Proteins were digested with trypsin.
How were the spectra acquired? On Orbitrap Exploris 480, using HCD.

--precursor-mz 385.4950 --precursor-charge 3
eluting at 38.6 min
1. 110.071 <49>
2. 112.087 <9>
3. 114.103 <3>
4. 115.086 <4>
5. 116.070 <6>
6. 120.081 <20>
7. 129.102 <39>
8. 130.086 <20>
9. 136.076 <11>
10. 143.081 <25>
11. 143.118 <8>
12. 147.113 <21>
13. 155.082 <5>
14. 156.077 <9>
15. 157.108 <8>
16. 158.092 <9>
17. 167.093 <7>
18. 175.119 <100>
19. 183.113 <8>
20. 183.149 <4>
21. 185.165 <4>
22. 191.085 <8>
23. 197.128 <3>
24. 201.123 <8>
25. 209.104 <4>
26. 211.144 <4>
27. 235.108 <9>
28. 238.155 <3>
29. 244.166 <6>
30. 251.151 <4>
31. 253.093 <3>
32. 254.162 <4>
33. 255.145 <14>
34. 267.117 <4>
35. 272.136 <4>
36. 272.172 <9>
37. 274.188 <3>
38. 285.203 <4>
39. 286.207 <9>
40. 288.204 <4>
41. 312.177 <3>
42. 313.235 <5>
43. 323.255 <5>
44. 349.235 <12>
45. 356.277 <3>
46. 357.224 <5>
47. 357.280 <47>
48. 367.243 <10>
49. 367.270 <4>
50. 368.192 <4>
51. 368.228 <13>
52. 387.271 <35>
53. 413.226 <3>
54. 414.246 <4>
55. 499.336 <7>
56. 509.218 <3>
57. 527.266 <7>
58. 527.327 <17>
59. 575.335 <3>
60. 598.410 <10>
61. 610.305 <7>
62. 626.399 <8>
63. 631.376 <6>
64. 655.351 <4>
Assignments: [(110.071, "imm. H"), (112.087, "imm. R-NH3"), (120.081, "imm. F"), (157.108, "y1-H2O"), (158.092, "y1-NH3"), (175.119, "y1"), (191.085, "a2"), (312.177, "y2"), (413.226, "y3"), (527.266, "y4"), (610.305, "y5-CH4SO")]
Likeliest peptide: SMDFM(ox)NTHR
Match confidence: moderate, 80%
Other possibilities: something unlisted (very low, 20%)